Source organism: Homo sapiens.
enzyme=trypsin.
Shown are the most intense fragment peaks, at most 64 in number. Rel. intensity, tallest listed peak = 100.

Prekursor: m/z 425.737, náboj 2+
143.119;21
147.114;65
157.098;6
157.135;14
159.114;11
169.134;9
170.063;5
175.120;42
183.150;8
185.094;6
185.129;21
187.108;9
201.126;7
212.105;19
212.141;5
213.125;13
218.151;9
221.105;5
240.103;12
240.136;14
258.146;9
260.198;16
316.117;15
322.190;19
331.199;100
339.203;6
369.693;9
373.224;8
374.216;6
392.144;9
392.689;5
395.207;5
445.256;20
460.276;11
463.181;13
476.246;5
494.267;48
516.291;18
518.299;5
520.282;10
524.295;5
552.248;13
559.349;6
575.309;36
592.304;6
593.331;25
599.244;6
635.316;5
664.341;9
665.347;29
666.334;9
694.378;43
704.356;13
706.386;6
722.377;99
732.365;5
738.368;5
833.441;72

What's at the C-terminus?
Residue: lysine (K).

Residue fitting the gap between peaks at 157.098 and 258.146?
Gap: 101.048 | Match: threonine (T) | Residue mass: 101.048

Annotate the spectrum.
147.114 = y1, 157.098 = b1, 240.136 = b2-H2O, 258.146 = b2, 331.199 = y3, 339.203 = b3-H2O, 476.246 = y4-H2O, 494.267 = y4, 520.282 = b4, 593.331 = y5, 694.378 = y6, 704.356 = b6

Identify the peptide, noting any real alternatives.
- [Carbamidomethyl]-VTVYPSK (85%)